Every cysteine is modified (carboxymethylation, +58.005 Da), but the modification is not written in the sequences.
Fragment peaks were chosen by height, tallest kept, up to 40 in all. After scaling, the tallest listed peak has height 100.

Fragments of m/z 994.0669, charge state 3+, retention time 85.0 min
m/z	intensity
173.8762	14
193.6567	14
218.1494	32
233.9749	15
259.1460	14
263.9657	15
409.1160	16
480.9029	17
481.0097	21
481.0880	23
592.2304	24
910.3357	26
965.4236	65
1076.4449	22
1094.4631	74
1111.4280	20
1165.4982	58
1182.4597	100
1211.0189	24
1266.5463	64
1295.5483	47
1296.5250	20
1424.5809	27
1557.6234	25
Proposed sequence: CDRWSGFSGGAIECETAENTEECIAK
Confidence: highly likely, 90%
Modifications: only the fixed ones
Matched intensity: 69%
Source protein: Serotransferrin (TF, Q29443)
Taxon: Bos taurus
Assignments:
173.8762	14	n/a
193.6567	14	n/a
218.1494	32	y2+
233.9749	15	n/a
259.1460	14	n/a
263.9657	15	n/a
409.1160	16	n/a
480.9029	17	n/a
481.0097	21	n/a
481.0880	23	n/a
592.2304	24	n/a
910.3357	26	b7+
965.4236	65	y8+
1076.4449	22	y9-H2O+
1094.4631	74	y9+
1111.4280	20	b10+
1165.4982	58	y10+
1182.4597	100	b11+
1211.0189	24	n/a
1266.5463	64	y11+
1295.5483	47	b12+
1296.5250	20	n/a
1424.5809	27	b13+
1557.6234	25	n/a

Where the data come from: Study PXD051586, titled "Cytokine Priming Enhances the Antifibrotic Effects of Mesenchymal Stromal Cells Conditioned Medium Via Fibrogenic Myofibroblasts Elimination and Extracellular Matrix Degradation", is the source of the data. The specimen is from Homo sapiens. Conditions of this sample: strain: adipose-derived mesenchymal stromal cells; material: conditioned medium; treatment: none (resting); extract: proteins retained on 3 kDa filter. The peptides come from proteins digested with trypsin. Recorded on Orbitrap Fusion.